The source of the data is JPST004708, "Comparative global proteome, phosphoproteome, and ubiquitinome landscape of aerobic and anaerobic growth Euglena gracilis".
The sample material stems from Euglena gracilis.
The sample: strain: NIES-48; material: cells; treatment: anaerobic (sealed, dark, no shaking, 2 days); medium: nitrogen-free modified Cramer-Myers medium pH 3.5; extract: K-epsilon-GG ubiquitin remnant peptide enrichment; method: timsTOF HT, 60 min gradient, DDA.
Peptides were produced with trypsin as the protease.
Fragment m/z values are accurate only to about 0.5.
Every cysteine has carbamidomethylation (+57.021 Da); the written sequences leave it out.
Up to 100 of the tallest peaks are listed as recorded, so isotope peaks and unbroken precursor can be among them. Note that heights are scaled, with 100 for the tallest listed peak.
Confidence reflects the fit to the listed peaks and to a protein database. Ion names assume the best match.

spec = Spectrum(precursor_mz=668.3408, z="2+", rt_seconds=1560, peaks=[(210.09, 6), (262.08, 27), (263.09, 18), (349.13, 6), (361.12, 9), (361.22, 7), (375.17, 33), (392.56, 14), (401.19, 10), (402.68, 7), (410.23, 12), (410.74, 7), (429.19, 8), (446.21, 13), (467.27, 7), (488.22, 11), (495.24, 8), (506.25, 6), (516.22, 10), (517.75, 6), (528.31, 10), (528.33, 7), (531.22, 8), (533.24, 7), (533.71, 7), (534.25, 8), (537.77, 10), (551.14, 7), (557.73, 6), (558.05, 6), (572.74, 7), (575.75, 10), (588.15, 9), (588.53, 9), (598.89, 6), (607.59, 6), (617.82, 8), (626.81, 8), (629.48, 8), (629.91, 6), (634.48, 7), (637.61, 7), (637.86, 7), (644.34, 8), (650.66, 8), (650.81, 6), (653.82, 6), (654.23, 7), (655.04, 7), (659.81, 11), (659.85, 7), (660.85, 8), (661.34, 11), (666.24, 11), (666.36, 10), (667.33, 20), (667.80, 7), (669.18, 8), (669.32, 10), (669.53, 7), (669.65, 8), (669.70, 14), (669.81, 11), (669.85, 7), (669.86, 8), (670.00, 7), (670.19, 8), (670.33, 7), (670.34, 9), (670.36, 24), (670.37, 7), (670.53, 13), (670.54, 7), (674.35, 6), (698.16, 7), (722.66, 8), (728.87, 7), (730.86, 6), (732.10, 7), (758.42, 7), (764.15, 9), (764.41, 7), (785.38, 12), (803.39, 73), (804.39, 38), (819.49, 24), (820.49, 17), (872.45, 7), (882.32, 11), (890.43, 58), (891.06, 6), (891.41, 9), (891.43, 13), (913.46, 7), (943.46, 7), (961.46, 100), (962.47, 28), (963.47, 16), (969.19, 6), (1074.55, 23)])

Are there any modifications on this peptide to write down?
No modifications to list.

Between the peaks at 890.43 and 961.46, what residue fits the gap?
The distance between the peaks is 71.03, which fits the residue mass of alanine (A), 71.04.

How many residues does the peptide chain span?
Residues: 12.

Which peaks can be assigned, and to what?
361.12: y3+ +TIK
803.39: y7+
890.43: y8+ +S
961.46: y9+ +A
1074.55: y10+ +I
537.77: y10++
262.08: b2+ +FN
375.17: b3+ +I
446.21: b4+ +A
533.24: b5+ +S
758.42: b7+ +PQ
401.19: y4-NH3+
785.38: y7-H2O+
872.45: y8-H2O+
943.46: y9-H2O+
429.19: b4-NH3+
516.22: b5-NH3+
804.39: y7+ iso1
962.47: y9+ iso1

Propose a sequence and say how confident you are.
FNIASPQCGTIK
Reliability: confident

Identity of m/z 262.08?
It is b2+ at m/z 262.08: the first 2 residues (FN), charge 1+.

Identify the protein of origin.
40S ribosomal protein S6 (A0A7L5NSY9), residues 3 to 14.

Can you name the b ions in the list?
b2, b3, b4, b5 and b7.

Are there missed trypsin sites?
The peptide contains none.